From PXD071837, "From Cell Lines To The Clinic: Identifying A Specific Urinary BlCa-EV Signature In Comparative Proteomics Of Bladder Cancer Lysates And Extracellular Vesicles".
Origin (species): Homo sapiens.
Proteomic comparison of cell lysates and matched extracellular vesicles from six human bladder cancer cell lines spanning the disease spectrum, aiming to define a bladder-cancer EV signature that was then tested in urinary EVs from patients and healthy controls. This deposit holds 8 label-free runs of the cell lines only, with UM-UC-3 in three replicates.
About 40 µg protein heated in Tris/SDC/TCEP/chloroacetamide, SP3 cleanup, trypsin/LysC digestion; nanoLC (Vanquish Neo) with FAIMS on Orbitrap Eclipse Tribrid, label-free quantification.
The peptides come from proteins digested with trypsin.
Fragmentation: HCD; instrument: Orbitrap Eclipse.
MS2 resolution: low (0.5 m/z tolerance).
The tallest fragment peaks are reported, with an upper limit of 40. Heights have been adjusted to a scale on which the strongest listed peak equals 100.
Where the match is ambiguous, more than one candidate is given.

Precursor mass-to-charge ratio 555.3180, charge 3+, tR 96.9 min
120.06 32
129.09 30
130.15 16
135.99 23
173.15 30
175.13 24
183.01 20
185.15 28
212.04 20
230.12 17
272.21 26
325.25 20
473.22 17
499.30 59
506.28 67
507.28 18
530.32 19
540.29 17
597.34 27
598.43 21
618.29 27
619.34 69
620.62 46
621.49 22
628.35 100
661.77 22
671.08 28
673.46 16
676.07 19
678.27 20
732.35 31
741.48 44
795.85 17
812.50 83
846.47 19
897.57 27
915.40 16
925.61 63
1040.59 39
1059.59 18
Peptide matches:
1. NPLVTVSDLQHVTLK - 85%
Precursor error: +1.0 ppm
Source protein: Proline-rich protein 11 (PRR11, Q96HE9)
Neutral mass: 1662.932 Da
Labelled peaks: 129.09 is y1-H2O | 212.04 is b2 | 325.25 is b3 | 597.34 is y5 | 620.62 is y11²⁺ | 1040.59 is y9